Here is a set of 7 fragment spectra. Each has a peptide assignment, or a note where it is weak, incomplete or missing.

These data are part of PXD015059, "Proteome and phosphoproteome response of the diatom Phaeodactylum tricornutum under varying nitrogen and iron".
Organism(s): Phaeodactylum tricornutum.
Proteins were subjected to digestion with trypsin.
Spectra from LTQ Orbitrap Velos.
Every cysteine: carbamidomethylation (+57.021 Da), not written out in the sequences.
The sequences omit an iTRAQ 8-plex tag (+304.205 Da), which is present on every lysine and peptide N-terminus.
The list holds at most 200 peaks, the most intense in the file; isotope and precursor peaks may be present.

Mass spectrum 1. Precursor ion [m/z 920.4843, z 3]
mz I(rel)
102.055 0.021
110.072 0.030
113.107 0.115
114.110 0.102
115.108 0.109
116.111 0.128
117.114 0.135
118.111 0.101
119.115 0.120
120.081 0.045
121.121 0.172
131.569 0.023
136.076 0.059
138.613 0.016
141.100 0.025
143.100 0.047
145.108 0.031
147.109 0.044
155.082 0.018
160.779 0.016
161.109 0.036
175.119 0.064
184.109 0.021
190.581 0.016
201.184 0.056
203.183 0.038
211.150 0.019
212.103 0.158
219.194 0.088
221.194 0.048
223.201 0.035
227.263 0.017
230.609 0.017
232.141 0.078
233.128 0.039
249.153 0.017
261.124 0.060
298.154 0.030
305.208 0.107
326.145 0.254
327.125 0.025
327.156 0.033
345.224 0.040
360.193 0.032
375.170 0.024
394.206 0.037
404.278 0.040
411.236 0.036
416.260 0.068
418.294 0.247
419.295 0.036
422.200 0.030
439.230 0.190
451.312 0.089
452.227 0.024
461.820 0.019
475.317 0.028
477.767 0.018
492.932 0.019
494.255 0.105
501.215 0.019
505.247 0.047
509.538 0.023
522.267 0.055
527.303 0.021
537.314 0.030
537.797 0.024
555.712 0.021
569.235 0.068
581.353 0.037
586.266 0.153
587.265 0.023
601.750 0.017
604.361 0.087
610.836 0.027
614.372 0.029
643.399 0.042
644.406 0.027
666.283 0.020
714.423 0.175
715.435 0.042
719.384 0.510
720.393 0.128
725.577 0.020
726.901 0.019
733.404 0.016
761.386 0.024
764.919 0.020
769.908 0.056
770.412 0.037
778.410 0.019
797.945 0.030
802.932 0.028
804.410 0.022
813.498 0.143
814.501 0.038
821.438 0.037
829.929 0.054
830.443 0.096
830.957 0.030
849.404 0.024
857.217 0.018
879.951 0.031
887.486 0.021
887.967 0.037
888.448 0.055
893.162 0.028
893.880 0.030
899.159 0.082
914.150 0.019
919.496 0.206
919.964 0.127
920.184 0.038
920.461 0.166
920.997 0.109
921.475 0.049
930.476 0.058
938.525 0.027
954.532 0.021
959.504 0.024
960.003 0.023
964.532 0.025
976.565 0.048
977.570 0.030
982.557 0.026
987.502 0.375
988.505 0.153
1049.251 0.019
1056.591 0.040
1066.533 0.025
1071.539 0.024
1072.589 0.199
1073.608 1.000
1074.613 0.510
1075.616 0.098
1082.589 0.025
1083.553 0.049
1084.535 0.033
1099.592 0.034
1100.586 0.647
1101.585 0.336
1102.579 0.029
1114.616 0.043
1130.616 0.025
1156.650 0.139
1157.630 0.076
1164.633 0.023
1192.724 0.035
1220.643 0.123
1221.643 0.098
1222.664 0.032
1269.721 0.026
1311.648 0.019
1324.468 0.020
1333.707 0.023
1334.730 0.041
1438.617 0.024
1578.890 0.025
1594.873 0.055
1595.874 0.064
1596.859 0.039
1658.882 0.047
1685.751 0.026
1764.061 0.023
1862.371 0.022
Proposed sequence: IGEDPNGIPNNLM(ox)PYVAQVAIGR with an M+1 precursor
Match probability: 99%
Intensity explained: 67%; Protein match: UDP-glucose 4-epimerase (PTTT1_LOCUS38702, A0A8J9SSP5); Order taken from the database: P5-N6, P9-N11, Q18-V19
Peak labels:
mz,ion
175.119,y1
232.141,y2
345.224,y3
416.260,y4
643.399,y6
714.423,y7
813.498,y8
976.565,y9
1073.608,y10
537.314,y10++
1220.643,y11
610.836,y11++
1333.707,y12
1658.882,y15
829.929,y15++
418.294,b1
475.317,b2
604.361,b3
719.384,b4
930.476,b6
987.502,b7
1100.586,b8
1056.591,y10-NH3
1156.650,y11-CH4SO
1269.721,y12-CH4SO
1594.873,y15-CH4SO
821.438,y15-NH3++
1082.589,b8-H2O
1083.553,b8-NH3
959.504,a7
1072.589,a8
914.150,precursor-H2O+++
184.109,int(PN-CO)
212.103,int(PN)
261.124,int(LM(ox))
326.145,int(PNN)
360.193,int(PYV)
375.170,int(NLM(ox))
439.230,int(IPNN)
586.266,int(PNNLM(ox))
102.055,E immonium
136.076,Y immonium
113.107,tag reporter
114.110,tag reporter
115.108,tag reporter
116.111,tag reporter
117.114,tag reporter
118.111,tag reporter
119.115,tag reporter
121.121,tag reporter
419.295,b1 isotope
587.265,int(PNNLM(ox)) isotope
644.406,y6 isotope
720.393,b4 isotope
814.501,y8 isotope
977.570,y9 isotope
988.505,b7 isotope
1074.613,y10 isotope
1075.616,y10 2nd isotope
1101.585,b8 isotope
1102.579,b8 2nd isotope
1221.643,y11 isotope
1595.874,y15-CH4SO isotope

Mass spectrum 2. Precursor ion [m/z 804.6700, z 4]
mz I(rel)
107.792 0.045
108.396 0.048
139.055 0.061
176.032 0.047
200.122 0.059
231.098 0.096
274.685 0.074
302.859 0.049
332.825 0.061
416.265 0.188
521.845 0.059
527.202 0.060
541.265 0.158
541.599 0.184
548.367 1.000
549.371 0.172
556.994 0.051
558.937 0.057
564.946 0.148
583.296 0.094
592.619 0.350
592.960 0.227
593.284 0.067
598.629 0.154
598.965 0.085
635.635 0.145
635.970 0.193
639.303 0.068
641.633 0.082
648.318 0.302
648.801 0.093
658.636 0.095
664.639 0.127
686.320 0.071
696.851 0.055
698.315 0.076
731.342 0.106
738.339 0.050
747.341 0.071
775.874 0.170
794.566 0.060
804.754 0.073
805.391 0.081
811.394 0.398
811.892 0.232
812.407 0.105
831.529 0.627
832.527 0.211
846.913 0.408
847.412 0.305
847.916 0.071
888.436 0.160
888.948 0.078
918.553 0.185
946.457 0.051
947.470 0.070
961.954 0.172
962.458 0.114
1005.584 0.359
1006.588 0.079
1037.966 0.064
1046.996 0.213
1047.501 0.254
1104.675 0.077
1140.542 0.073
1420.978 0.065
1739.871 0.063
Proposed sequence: EARTS(ph)PPTAPTGAATESTVSSPSVPK with an M+1 precursor
Match probability: 80%
Not ruled out: EART(ph)SPPTAPTGAATESTVSSPSVPK with an M+1 precursor (5%)
Too few site-determining ions to place the modification firmly.
Protein match: Uncharacterized protein (PTTT1_LOCUS15159, A0A8J9X593)
Peak labels (first sequence):
mz,ion
548.367,y2
274.685,y2++
831.529,y5
416.265,y5++
918.553,y6
1005.584,y7
648.318,b9++
696.851,b10++
775.874,b12++
811.394,b13++
846.913,b14++
961.954,b16++
639.303,b9-H2O++
888.436,b15-H2O++
1046.996,b18-H2O++
1140.542,b20-NH3++
231.098,int(TE)
549.371,y2 isotope
811.892,b13++ isotope
832.527,y5 isotope
847.412,b14++ isotope
847.916,b14++ 2nd isotope
962.458,b16++ isotope
1006.588,y7 isotope
1047.501,b18-H2O++ isotope

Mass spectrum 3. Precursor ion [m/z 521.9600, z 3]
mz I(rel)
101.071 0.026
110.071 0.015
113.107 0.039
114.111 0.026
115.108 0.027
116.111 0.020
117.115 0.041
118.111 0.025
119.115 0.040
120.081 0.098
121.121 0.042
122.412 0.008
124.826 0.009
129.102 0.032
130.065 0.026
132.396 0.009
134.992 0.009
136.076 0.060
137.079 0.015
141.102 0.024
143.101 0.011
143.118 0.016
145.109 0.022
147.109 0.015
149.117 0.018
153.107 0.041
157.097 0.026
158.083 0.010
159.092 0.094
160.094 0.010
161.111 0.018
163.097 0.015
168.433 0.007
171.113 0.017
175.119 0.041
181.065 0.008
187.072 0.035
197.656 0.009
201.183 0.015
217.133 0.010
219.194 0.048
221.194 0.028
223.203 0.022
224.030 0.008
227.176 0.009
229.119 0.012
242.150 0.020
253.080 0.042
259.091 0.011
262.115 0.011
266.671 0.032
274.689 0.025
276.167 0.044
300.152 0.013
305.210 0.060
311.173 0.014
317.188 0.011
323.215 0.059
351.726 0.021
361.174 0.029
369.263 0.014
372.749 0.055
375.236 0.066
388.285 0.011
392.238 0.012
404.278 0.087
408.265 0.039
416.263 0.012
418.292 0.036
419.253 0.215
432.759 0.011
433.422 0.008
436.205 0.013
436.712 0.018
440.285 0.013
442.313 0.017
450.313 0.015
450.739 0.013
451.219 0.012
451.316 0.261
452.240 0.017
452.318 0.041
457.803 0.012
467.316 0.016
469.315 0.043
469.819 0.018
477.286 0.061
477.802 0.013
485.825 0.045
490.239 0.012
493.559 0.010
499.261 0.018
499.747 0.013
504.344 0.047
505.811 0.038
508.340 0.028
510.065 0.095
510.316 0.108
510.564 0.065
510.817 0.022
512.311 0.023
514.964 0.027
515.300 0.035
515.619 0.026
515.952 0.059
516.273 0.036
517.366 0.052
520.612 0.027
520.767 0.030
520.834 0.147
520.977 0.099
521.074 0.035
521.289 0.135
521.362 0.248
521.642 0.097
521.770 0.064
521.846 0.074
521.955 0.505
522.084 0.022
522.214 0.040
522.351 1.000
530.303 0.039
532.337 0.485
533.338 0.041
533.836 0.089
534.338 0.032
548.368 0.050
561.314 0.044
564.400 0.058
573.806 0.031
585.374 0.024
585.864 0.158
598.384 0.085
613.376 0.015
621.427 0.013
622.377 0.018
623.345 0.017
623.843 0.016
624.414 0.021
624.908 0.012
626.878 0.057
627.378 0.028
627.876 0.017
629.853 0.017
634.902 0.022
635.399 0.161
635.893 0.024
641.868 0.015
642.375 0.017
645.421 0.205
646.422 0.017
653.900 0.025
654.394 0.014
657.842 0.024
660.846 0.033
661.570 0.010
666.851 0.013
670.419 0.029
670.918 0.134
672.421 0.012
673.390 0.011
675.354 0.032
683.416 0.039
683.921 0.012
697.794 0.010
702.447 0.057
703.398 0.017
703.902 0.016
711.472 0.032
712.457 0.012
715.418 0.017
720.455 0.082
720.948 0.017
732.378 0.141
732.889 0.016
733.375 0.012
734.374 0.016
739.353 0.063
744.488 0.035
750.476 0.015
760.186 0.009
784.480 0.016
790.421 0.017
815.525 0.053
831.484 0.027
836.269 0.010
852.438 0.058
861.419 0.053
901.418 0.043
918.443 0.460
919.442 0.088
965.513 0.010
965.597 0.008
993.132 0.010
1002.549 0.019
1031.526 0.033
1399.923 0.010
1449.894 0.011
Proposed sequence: NLLGQ(deam)GNWVTR with an M+1 precursor
Match probability: 90%
Intensity explained: 28%; Protein match: Uncharacterized protein (PHATRDRAFT_49264, B7GA13); Order taken from the database: none
Peak labels:
mz,ion
175.119,y1
276.167,y2
375.236,y3
561.314,y4
675.354,y5
732.378,y6
861.419,y7
918.443,y8
1031.526,y9
516.273,y9++
419.253,b1
532.337,b2
645.421,b3
702.447,b4
831.484,b5
1002.549,b7
901.418,y8-NH3
451.219,y8-NH3++
504.344,a2
515.619,precursor-H2O+++
515.952,precursor-NH3+++
159.092,W immonium
305.210,cleaved tag
113.107,tag reporter
114.111,tag reporter
115.108,tag reporter
116.111,tag reporter
117.115,tag reporter
118.111,tag reporter
119.115,tag reporter
121.121,tag reporter
160.094,W immonium isotope
533.338,b2 isotope
646.422,b3 isotope
733.375,y6 isotope
919.442,y8 isotope

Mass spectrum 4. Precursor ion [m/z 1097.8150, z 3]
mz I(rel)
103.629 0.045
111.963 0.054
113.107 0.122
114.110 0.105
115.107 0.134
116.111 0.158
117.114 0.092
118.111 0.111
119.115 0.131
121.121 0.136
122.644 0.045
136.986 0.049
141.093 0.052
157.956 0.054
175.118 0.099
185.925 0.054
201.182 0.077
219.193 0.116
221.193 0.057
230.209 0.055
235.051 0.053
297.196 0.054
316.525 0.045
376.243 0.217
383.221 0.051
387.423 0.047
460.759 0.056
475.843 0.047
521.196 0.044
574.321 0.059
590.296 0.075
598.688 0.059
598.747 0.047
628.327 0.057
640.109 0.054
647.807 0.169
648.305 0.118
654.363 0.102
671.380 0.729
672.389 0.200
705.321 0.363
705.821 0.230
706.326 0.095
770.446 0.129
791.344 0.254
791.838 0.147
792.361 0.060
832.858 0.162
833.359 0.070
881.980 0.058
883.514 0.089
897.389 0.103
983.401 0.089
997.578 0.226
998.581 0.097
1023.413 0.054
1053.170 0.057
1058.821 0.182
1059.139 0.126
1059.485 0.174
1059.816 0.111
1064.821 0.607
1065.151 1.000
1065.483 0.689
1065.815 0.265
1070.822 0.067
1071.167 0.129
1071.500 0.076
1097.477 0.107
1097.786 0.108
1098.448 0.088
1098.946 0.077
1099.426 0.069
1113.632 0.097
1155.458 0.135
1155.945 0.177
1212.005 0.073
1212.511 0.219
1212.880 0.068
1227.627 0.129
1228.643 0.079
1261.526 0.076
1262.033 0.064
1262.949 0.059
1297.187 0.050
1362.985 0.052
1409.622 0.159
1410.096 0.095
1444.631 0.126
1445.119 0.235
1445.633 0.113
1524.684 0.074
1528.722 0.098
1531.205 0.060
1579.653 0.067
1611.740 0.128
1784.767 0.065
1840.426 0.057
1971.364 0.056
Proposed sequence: ASAESSRADDDGDT(ph)EGDDDNIVPGAVTAR with an M+1 precursor
Match probability: 99%
Intensity explained: 64%; Protein match: Uncharacterized protein (PHATRDRAFT_49212, B7G9U8); Order taken from the database: S2-D9, G12-D13, E15-D17, N20-I21, G24-A28
Peak labels:
mz,ion
175.118,y1
574.321,y6
671.380,y7
770.446,y8
997.578,y10
1227.627,y12
1528.722,y15
376.243,b1
590.296,b9++
647.807,b10++
1409.622,b11
705.321,b11++
791.344,b13++
1611.740,y16-H3PO4
832.858,b14-H3PO4++
897.389,b15-H3PO4++
983.401,b17-H3PO4++
1155.458,b20-H3PO4++
1212.005,b21-H3PO4++
1261.526,b22-H3PO4++
1064.821,precursor-H3PO4+++
1097.477,precursor+++
113.107,tag reporter
114.110,tag reporter
115.107,tag reporter
116.111,tag reporter
117.114,tag reporter
118.111,tag reporter
119.115,tag reporter
121.121,tag reporter
648.305,b10++ isotope
672.389,y7 isotope
705.821,b11++ isotope
706.326,b11++ 2nd isotope
833.359,b14-H3PO4++ isotope
998.581,y10 isotope
1065.151,precursor-H3PO4+++ isotope
1065.483,precursor-H3PO4+++ 2nd isotope
1065.815,precursor-H3PO4+++ 3rd isotope
1212.511,b21-H3PO4++ isotope
1262.033,b22-H3PO4++ isotope

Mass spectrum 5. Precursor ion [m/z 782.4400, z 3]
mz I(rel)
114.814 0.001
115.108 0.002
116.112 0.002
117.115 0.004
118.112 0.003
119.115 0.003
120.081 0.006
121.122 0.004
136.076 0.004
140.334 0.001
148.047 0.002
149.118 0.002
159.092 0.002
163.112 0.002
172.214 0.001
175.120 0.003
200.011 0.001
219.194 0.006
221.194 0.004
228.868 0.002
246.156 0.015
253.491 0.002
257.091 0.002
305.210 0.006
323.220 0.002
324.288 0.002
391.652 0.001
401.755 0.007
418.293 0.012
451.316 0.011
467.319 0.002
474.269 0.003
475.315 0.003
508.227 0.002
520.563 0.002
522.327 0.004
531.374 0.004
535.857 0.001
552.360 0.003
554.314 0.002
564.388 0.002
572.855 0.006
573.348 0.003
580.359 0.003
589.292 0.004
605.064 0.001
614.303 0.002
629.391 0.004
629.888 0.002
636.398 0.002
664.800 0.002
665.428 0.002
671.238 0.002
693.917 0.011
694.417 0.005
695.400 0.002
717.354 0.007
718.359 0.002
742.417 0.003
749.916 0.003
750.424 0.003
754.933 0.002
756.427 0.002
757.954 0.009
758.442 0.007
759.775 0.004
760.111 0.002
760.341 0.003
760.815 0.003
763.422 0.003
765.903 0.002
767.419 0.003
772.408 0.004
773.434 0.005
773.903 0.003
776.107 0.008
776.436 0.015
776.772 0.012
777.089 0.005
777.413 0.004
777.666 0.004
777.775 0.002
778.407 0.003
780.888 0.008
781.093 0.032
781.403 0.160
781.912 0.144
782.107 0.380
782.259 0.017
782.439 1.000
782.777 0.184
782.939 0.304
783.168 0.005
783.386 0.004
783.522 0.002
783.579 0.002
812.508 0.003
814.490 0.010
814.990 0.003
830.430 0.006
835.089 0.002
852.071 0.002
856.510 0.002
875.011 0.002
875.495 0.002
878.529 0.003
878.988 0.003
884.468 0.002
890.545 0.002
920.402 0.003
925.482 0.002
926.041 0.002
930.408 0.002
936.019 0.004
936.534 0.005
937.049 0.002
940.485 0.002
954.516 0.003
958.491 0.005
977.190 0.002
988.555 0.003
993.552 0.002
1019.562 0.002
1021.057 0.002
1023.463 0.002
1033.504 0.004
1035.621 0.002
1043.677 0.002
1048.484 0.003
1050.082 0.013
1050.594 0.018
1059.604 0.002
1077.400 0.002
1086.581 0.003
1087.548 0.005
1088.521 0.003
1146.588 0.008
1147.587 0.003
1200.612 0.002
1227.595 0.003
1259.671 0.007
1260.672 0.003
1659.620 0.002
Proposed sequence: IRLDQLTLEQLQN(deam)IDAR with an M+1 precursor
Match probability: 90%
Intensity explained: 65%; Protein match: Argininosuccinate lyase (PHATRDRAFT_34526, B7FV31); Order taken from the database: R2-D4, Q5-L6, I14-D15
Peak labels:
mz,ion
175.120,y1
246.156,y2
474.269,y4
589.292,y5
717.354,y6
830.430,y7
958.491,y8
1087.548,y9
1200.612,y10
418.293,b1
401.755,b4++
522.327,b6++
572.855,b7++
629.391,b8++
693.917,b9++
757.954,b10++
814.490,b11++
878.529,b12++
936.019,b13++
1050.082,b15++
940.485,y8-H2O
776.107,precursor-H2O+++
776.436,precursor-NH3+++
782.107,precursor+++
305.210,cleaved tag
115.108,tag reporter
116.112,tag reporter
117.115,tag reporter
118.112,tag reporter
119.115,tag reporter
121.122,tag reporter
629.888,b8++ isotope
694.417,b9++ isotope
718.359,y6 isotope
776.772,precursor-NH3+++ isotope
782.439,precursor+++ isotope
782.777,precursor+++ 2nd isotope
814.990,b11++ isotope

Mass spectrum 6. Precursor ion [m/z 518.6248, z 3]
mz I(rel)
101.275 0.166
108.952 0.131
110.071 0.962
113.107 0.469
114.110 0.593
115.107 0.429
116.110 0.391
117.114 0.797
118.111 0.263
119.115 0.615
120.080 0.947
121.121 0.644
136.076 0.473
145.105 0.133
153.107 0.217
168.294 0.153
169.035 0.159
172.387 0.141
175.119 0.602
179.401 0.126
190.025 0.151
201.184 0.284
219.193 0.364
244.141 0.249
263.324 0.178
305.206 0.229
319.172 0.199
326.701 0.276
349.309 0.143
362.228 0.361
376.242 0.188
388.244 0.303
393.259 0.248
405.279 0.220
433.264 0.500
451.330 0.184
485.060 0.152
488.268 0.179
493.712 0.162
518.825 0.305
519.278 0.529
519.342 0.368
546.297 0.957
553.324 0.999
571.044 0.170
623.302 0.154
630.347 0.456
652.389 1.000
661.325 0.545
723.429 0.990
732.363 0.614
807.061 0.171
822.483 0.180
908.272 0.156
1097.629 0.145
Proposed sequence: TFVAVAN(deam)GGIGSR
Match probability: 90%
Precursor error: +0.6 ppm; Intensity explained: 50%; Protein match: Uncharacterized protein (PTTT1_LOCUS32591, A0A8J9X8S0); Order taken from the database: T1-F2, G8-I10, G11-S12
Peak labels:
mz,ion
175.119,y1
319.172,y3
546.297,y6
661.325,y7
732.363,y8
553.324,b2
652.389,b3
723.429,b4
244.141,y2-H2O
113.107,tag reporter
114.110,tag reporter
115.107,tag reporter
116.110,tag reporter
117.114,tag reporter
118.111,tag reporter
119.115,tag reporter
121.121,tag reporter

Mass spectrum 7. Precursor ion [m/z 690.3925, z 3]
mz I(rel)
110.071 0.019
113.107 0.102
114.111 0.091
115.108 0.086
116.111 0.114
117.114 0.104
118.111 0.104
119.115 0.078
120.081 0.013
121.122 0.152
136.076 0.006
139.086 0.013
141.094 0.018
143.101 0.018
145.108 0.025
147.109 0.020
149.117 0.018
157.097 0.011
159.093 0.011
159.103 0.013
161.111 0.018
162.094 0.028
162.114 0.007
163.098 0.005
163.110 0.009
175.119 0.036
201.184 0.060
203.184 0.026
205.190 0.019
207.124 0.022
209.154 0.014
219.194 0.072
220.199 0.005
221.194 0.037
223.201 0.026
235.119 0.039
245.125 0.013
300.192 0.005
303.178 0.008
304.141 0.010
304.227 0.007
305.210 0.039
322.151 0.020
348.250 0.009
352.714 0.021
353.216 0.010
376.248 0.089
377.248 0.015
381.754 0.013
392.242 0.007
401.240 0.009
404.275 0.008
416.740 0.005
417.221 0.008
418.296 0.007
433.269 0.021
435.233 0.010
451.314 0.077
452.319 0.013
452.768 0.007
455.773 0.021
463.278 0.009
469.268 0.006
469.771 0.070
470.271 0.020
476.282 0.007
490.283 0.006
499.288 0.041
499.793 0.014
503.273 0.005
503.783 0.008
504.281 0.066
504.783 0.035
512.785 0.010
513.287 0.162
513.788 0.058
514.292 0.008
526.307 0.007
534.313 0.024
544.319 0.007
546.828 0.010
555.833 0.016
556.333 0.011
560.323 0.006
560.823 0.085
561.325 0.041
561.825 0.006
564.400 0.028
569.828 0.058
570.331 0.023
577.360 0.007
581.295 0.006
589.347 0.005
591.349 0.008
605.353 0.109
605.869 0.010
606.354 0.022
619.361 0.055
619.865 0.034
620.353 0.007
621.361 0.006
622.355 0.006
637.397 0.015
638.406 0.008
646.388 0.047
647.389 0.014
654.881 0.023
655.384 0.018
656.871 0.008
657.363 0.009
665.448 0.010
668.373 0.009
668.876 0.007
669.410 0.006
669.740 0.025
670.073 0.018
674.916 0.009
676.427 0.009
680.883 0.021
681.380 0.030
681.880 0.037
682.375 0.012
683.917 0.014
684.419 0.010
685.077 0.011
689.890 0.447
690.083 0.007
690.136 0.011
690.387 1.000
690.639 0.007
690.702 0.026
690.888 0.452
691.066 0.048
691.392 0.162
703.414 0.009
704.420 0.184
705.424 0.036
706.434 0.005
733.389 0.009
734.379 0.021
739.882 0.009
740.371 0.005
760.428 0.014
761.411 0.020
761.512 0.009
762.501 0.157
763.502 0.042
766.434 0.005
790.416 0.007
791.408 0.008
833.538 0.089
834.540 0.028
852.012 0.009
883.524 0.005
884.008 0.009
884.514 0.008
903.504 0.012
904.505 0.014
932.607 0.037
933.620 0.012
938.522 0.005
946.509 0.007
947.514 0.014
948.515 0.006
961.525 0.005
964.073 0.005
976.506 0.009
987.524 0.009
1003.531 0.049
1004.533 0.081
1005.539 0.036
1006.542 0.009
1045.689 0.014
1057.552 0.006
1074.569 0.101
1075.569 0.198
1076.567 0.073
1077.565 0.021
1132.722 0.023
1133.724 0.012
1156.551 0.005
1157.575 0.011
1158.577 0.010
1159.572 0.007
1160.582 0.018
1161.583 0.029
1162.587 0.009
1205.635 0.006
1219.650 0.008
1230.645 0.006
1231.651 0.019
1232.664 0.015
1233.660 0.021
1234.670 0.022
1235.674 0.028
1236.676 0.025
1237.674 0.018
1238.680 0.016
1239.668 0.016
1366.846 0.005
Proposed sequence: AASAVQALASQSNNK with an M+1 precursor
Match probability: 35%
Not ruled out: AASAVQALASQSNN(deam)K (5%)
The extra dalton could be deamidation or an isotope peak.
Peak labels (first sequence):
mz,ion
451.314,y1
766.434,y4
376.248,b1
534.313,b3
605.353,b4
704.420,b5
903.504,b7
1219.650,y9-NH3
348.250,a1
577.360,a4
676.427,a5
305.210,cleaved tag
113.107,tag reporter
114.111,tag reporter
115.108,tag reporter
116.111,tag reporter
117.114,tag reporter
118.111,tag reporter
119.115,tag reporter
121.122,tag reporter
377.248,b1 isotope
452.319,y1 isotope
606.354,b4 isotope
705.424,b5 isotope
904.505,b7 isotope